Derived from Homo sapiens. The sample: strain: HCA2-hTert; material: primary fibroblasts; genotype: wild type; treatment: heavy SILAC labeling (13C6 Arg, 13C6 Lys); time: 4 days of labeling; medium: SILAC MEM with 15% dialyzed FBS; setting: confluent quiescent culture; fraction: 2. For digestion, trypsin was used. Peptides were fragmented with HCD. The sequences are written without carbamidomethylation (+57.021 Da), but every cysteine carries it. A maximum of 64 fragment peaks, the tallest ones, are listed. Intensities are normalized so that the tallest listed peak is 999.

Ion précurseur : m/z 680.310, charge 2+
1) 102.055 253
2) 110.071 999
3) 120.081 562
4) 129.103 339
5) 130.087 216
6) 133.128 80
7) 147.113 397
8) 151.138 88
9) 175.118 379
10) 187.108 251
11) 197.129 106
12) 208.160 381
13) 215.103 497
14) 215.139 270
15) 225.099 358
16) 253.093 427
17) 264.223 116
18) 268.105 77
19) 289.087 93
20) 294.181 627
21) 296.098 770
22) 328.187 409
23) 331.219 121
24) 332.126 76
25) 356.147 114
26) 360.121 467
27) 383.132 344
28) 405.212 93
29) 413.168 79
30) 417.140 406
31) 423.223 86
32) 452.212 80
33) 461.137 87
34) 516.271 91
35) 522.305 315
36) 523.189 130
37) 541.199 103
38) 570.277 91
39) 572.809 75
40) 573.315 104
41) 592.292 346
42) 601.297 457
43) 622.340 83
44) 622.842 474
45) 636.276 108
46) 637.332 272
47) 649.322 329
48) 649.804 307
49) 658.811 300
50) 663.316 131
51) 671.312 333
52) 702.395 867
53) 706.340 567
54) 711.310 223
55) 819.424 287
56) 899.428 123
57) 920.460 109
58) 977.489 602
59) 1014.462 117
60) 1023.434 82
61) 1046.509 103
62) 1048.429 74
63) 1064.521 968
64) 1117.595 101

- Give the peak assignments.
  imm. E (102.055), imm. H (110.071), imm. F (120.081), y1-H2O (129.103), y1-NH3 (130.087), y1 (147.113), internal TL-H2O (197.129), internal TL (215.139), internal HS (225.099), a2 (268.105), y2 (294.181), b2 (296.098), internal PEE (356.147), b3 (383.132), y3-H2O (405.212), internal GPEE (413.168), y3 (423.223), b5-H2O (523.189), b5 (541.199), y11-H2O++ (592.292), y11++ (601.297), b6-H2O (636.276), y5 (649.322), precursor-H2O++ (671.312), y6 (706.340), b7 (711.310), y7 (819.424), y8 (920.460), y9 (977.489), y10-H2O (1046.509), b10-H2O (1048.429), y10 (1064.521)

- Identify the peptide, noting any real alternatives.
  [+43.0058]-DHSGTLGPEEFK
Confidence in the match: 99%

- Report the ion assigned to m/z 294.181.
  The ion y2 gives the peak at m/z 294.181; it corresponds to the last 2 residues (FK), charge 1+.